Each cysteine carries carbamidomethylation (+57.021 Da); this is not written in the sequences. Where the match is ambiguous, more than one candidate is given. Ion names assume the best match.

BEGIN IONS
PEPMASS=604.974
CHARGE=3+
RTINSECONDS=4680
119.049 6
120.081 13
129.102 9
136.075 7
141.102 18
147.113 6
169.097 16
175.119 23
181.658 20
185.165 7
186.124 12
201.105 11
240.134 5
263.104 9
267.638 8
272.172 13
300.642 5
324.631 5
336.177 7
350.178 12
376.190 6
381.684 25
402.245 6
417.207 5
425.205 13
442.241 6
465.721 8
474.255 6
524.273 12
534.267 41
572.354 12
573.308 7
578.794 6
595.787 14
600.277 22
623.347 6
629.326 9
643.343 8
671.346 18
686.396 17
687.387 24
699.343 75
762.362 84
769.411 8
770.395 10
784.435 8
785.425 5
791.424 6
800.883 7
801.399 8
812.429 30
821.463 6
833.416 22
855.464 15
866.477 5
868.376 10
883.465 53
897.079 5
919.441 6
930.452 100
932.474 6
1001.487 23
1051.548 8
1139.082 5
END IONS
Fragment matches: [(175.119, "y1"), (534.267, "y4"), (267.638, "y4++"), (762.362, "y6"), (381.684, "y6++"), (417.207, "y7++"), (930.452, "y8"), (1001.487, "y9"), (671.346, "y12++"), (600.277, "b5"), (300.642, "b5++"), (699.343, "b6"), (350.178, "b6++"), (812.429, "b7"), (883.465, "b8"), (442.241, "b8++"), (1051.548, "b10"), (784.435, "a7"), (141.102, "internal AP-CO"), (169.097, "internal AP"), (240.134, "internal APA"), (263.104, "internal FD"), (120.081, "imm F")]
ID: ERGEQVIAPAPMPFDR (99%)
PTMs: none
Calculated monoisotopic mass: 1811.8989 Da
Matched intensity: 61%
Bonds covered: 9 of 15
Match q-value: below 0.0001
Protein: Chromosome partition protein Smc (smc, P9WGF3)
Protein positions: 965-980
Taxon: Mycobacterium tuberculosis
Observed mass: 1811.900 Da
Stretches of unproven order: E1-E4, P11-M12, P13-D15

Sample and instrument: The sample analysed here came from Mycobacterium tuberculosis H37Rv. The proteins were cleaved with trypsin. Analysis was carried out on Orbitrap Eclipse.